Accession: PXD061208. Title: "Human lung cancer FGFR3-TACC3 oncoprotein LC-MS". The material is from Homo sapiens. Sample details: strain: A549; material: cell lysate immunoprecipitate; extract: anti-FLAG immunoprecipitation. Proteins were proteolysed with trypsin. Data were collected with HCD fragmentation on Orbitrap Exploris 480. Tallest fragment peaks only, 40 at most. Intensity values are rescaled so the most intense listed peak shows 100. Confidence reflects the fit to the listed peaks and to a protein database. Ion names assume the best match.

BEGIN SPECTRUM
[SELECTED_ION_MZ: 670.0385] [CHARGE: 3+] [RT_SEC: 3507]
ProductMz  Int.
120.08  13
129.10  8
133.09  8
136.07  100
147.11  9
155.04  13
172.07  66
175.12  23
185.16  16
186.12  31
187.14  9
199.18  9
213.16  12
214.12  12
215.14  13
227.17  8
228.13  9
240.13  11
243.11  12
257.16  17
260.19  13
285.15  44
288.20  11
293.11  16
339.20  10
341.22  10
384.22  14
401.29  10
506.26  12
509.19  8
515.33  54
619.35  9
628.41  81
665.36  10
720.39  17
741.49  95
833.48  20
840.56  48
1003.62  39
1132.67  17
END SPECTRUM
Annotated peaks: {"175.12": "y1", "288.20": "y2", "401.29": "y3", "515.33": "y4", "628.41": "y5", "741.49": "y6", "840.56": "y7", "1003.62": "y8", "1132.67": "y9", "172.07": "b2", "285.15": "b3", "384.22": "b4", "155.04": "b2-NH3", "257.16": "a3", "185.16": "internal-IV-CO", "187.14": "internal-LT-CO", "199.18": "internal-IL-CO", "213.16": "internal-IV", "215.14": "internal-LT", "227.17": "internal-IL", "228.13": "internal-NI", "293.11": "internal-YE", "341.22": "internal-ILN", "509.19": "internal-TDYE", "136.07": "imm(Y)"}
Rank 1: GNIVLTDYEYVILNILR (99%)
Precursor error: -5.2 ppm | Protein match: Ribosome quality control complex subunit NEMF (NEMF, O60524) | Protein positions: 120-136 | Organism: Homo sapiens